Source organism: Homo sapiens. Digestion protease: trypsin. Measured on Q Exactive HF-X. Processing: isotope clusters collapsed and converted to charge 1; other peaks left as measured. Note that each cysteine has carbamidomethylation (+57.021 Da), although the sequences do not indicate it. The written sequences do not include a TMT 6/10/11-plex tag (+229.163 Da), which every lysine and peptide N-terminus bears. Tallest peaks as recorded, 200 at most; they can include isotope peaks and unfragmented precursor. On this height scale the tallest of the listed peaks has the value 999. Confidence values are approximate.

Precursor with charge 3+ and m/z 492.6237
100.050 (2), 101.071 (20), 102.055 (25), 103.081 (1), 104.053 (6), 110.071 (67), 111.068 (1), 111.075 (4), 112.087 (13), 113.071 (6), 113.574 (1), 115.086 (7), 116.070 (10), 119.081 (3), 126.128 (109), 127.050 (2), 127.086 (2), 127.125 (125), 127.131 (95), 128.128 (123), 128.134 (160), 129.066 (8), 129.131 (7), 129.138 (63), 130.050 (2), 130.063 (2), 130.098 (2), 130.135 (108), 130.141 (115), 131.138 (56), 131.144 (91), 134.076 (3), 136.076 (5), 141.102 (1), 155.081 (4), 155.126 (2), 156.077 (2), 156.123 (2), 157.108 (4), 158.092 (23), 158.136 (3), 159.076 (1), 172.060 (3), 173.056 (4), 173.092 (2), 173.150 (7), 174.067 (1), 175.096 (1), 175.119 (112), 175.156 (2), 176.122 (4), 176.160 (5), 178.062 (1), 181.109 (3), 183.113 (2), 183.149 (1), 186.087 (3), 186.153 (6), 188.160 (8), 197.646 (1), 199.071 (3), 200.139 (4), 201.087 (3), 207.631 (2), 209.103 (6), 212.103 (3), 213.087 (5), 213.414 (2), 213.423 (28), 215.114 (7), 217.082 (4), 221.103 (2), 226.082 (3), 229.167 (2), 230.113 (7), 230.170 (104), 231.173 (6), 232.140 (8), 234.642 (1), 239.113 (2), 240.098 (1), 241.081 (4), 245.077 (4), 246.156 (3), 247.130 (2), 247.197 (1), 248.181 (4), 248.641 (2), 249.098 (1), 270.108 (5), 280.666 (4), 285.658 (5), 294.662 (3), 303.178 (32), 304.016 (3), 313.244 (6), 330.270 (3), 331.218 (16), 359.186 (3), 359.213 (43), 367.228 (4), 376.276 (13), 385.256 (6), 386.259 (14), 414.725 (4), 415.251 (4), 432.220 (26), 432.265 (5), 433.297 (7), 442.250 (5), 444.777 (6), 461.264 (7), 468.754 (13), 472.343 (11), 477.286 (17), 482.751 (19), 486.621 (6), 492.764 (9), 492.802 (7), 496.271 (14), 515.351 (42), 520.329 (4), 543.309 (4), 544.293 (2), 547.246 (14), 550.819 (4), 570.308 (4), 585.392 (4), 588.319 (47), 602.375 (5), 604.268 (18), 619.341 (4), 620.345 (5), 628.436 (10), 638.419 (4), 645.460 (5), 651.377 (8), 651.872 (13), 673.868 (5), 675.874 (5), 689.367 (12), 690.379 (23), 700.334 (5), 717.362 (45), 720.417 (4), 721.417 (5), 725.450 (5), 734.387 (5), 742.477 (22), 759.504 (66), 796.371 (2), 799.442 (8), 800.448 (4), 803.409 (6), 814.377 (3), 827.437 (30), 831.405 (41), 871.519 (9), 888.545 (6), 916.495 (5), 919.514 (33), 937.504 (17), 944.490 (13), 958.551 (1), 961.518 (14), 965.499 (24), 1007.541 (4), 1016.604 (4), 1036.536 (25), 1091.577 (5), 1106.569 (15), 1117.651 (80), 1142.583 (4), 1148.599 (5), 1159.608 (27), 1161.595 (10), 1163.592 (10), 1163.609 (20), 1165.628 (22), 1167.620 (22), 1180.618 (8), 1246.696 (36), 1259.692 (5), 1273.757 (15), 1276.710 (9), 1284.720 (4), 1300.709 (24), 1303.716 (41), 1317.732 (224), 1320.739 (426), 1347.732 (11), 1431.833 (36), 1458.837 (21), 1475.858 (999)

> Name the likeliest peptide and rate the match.
  ETQENIKR (secure, 99%)

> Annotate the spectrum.
1475.858 (parent), 128.134 (tag reporter), 127.125 (tag reporter), 128.128 (tag reporter), 130.141 (tag reporter), 175.119 (y1), 126.128 (tag reporter), 130.135 (tag reporter), 230.170 (tag ion), 127.131 (tag reporter), 131.144 (tag reporter), 1117.651 (y7), 759.504 (y4), 129.138 (tag reporter), 131.138 (tag reporter), 588.319 (b3), 717.362 (b4), 359.213 (b1), 515.351 (y2-NH3), 831.405 (b5), 102.055 (immonium E), 158.092 (y1-NH3), 742.477 (y4-NH3), 101.071 (immonium Q), 331.218 (a1), 112.087 (immonium R-NH3), 944.490 (b6), 689.367 (a4), 628.436 (y3-NH3), 871.519 (y5-NH3), 651.377 (b7++), 129.131 (tag reporter), 444.777 (y5++), 486.621 (parent-H2O+++), 231.173 (tag ion 13C), 888.545 (y5), 803.409 (a5), 442.250 (b2-H2O), 700.334 (b4-NH3), 645.460 (y3), 432.265 (a2), 916.495 (a6), 157.108 (y1-H2O), 1284.720 (b7-NH3), 176.122 (y1 13C), 550.819 (y7-NH3++), 570.308 (b3-H2O), 1016.604 (y6), 814.377 (b5-NH3)

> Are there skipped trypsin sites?
Uncut after K7; total 1.

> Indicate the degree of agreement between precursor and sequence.
Calculated m/z 492.6243 implies an error of -1.1 ppm.

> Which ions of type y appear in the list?
y1, y3, y4, y5, y6 and y7.

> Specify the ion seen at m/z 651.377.
The m/z 651.377 peak is b7++, meaning the first 7 residues (ETQENIK), charge 2+.